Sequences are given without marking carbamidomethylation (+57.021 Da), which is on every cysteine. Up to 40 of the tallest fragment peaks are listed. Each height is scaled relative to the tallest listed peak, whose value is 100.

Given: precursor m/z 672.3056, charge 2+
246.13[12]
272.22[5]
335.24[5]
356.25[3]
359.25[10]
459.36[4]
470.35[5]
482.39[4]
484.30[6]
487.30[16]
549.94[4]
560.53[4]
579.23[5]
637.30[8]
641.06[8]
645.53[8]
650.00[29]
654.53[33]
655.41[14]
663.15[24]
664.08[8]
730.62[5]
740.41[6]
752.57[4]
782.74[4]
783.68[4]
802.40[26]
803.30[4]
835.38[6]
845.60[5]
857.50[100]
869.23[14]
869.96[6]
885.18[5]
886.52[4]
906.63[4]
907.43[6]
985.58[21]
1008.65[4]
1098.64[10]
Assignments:
mz,ion
482.39,y4+
645.53,y5+ +Y
857.50,y7+ +PD
985.58,y8+ +Q
1098.64,y9+ +I
549.94,y9++
246.13,b2+ +MN
359.25,b3+ +I
487.30,b4+ +Q
484.30,y8-H2O++
470.35,b4-NH3+
845.60,b7-NH3+
459.36,a4+
Ranking:
#1 MNIQPDYGSYR (confidence 0.99)
Molecular formula: C58H86N16O19S | Calculated mass: 1342.5976 Da | Error: -0.7 ppm | Share of listed intensity explained: 45% | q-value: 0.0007 | Source protein: RGD-containing lipoprotein (rlp, A0A0H3KA58) | Position in protein: 71-81 | Species: Staphylococcus aureus | Observed mass: 1342.597 Da

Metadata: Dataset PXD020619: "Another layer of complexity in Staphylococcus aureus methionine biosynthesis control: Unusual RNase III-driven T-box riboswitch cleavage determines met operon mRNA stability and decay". The sample originates from Staphylococcus aureus subsp. aureus str. Newman. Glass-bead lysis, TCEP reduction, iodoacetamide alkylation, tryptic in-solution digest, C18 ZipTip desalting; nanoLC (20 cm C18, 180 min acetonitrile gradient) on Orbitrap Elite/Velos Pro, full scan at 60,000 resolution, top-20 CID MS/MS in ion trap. Conditions of this sample: strain: Newman; material: cells; medium: chemically defined medium without methionine; treatment: methionine addition after methionine deprivation; dose: 10 mM methionine. Enzyme: trypsin. Fragment tolerance: 0.5 m/z.